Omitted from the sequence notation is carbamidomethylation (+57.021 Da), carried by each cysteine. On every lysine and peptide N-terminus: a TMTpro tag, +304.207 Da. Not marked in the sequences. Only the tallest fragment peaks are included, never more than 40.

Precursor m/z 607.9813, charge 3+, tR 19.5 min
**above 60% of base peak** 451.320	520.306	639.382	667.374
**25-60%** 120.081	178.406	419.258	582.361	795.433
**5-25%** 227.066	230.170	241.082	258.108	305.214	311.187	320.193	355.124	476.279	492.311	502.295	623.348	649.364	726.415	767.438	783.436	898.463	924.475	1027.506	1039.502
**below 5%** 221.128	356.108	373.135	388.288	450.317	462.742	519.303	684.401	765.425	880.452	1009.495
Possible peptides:
- NTFQEDGSGMK (0.99)
PTMs: only the fixed ones; Matched intensity: 86%; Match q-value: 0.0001; Protein: Protein Smaug homolog 2 (SAMD4B, Q5PRF9); Location: 292-302; Organism: Homo sapiens; Stretches of unproven order: none
Peak labels:
120.081 imm. F
258.108 int(QE)
305.214 tag ion
320.193 y3 2+
355.124 int(QED-H2O)
373.135 int(QED)
419.258 b1
451.320 y1
492.311 a2
502.295 b2-H2O
520.306 b2
582.361 y2
639.382 y3
649.364 b3-H2O
667.374 b3
726.415 y4
765.425 y5-H2O
767.438 a4
783.436 y5
795.433 b4
880.452 y6-H2O
898.463 y6
924.475 b5
1009.495 y7-H2O
1027.506 y7
1039.502 b6

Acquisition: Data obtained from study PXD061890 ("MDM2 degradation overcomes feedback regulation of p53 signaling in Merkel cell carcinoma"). The sample was sourced from Homo sapiens. Protease used: trypsin. The measurements used Orbitrap Fusion Lumos as the mass spectrometer and HCD for fragmentation.